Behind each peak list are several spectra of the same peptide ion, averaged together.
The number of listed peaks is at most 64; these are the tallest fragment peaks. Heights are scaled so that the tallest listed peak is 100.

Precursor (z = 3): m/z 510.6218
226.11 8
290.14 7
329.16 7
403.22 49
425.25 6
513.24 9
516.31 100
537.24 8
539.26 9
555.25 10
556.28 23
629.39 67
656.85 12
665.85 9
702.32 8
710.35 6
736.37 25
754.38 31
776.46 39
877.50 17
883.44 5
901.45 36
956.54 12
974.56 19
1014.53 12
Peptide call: AKPGAMPTFLLIDR (confidence 99%)
Theoretical neutral mass: 1528.8436 Da | Explained intensity: 93% | Order not fixed by the main ion series: A1-K2, P3-A5, D13-R14
Fragment matches: 516.31 -> y4, 629.39 -> y5, 403.22 -> y3, 776.46 -> y6, 901.45 -> b9, 754.38 -> b8, 736.37 -> b8-H2O, 556.28 -> b6, 974.56 -> y8, 877.50 -> y7, 1014.53 -> b10, 956.54 -> y8-H2O, 656.85 -> y12-H2O++, 555.25 -> int PGAMPT, 539.26 -> b6-NH3, 665.85 -> y12++, 226.11 -> int PGA, 290.14 -> y2, 425.25 -> b5, 883.44 -> b9-H2O

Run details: The analysed material came from Zea mays. Method used for fragmentation: CID.